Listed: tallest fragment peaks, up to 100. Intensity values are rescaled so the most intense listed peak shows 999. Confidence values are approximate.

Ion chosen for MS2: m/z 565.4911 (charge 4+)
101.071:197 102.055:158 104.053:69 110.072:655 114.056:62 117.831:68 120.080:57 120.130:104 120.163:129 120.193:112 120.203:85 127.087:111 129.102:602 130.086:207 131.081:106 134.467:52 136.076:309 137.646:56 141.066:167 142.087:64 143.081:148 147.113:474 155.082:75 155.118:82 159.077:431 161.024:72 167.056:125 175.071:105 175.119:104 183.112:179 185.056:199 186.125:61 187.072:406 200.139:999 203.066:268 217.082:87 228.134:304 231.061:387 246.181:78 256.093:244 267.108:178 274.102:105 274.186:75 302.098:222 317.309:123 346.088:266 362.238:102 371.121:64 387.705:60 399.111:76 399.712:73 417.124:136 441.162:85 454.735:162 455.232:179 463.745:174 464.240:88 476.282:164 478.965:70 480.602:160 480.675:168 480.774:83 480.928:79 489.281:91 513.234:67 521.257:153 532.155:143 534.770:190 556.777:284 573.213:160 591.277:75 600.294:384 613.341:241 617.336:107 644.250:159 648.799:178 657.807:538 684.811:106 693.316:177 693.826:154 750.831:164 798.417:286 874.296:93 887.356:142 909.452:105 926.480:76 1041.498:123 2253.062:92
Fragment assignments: y1 +K = 147.113; y3 +SK = 362.238; y4 +N = 476.282; y5 +H = 613.341; y7 +GQ = 798.417; y7^2+ = 399.712; y8 +Q = 926.480; y8^2+ = 463.745; y9 +D = 1041.498; y9^2+ = 521.257; y10^2+ +A = 556.777; y11^2+ +S = 600.294; y12^2+ +D = 657.807; y13^2+ +A = 693.316; y14^2+ +D = 750.831; b2 +NI = 228.134; b5 +DDD = 573.213; b6 +A = 644.250; b8 +DD = 874.296; y1-18 = 129.102; y1-17 = 130.086; y8-17 = 909.452; y8-18^2+ = 454.735; y8-17^2+ = 455.232; y11-18^2+ = 591.277; y12-18^2+ = 648.799; y13-17^2+ = 684.811; b4-17 = 441.162; a2 = 200.139; internal-SA-28 = 131.081; internal-SA-18 = 141.066; internal-SA = 159.077; internal-DS-28 = 175.071; internal-DS-18 = 185.056; internal-DA = 187.072; internal-DS = 203.066; internal-DD = 231.061; internal-ADS-18 = 256.093; internal-ADS = 274.102; internal-DDA = 302.098; internal-DDD = 346.088; internal-DDDA = 417.124; imm(Q) = 101.071; imm(H) = 110.072
Putative IDs:
1. NIDDDADDADSADQGQHNSKK, probability 99%
Theoretical neutral mass: 2257.9319 Da | Precursor mass error: +1.5 ppm | Matched intensity: 70% | Cleavages seen: 15 of 20 | Protein match: Chromosomal protein D1 (D1, P22058) | Position in protein: 289-309 | Measured neutral mass: 2257.935 Da | Order taken from the database: N1-I2, G15-Q16, S19-K20

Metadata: Material from Drosophila melanogaster was analysed. The proteins underwent trypsin digestion. The spectra come from Q Exactive, and fragmentation was by HCD.